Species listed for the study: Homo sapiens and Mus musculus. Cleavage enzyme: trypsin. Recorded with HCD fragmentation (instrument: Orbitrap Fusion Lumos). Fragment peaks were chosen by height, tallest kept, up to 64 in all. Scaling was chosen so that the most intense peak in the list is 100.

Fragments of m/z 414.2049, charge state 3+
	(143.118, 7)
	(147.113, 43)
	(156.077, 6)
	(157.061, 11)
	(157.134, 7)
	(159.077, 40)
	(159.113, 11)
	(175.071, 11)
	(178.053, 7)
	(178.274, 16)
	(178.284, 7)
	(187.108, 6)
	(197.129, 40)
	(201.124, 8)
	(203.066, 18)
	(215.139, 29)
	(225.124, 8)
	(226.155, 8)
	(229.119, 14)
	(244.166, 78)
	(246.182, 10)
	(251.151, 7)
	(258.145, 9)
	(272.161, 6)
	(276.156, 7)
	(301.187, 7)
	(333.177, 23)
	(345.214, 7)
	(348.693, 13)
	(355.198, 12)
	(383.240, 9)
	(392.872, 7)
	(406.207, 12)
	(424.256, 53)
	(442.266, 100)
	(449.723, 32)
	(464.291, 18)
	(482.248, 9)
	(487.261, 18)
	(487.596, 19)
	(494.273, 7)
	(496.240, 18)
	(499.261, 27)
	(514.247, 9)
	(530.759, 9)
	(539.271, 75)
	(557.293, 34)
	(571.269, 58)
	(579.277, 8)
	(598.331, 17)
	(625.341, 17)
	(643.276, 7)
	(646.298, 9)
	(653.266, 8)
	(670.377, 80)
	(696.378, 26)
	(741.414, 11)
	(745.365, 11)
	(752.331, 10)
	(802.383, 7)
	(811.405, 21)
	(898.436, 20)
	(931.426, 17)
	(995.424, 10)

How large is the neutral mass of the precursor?
Applying (m/z − 1.00728) × 3 yields 1239.593 Da.

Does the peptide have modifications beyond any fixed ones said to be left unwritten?
Yes, namely oxidation on M6.

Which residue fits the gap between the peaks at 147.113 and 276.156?
Gap 129.043: glutamate (E), residue mass 129.043.

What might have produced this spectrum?
VNRLDM[Oxidation]YGEK
Posterior probability: 99%

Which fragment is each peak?
- 147.113: y1
- 258.145: y2-H2O
- 276.156: y2
- 333.177: y3
- 392.872: precursor-CH4SO 3+
- 482.248: y8-CH4SO 2+
- 496.240: y4
- 514.247: y8 2+
- 539.271: y9-CH4SO 2+
- 571.269: y9 2+
- 579.277: y5-CH4SO
- 598.331: b5
- 643.276: y5
- 745.365: b6
Likely also present: SALDPTPK (2+), giving b2 159.077, y2 244.166, b3 272.161, y3 345.214, y4 442.266, y5 557.293, y6 670.377, y7 741.414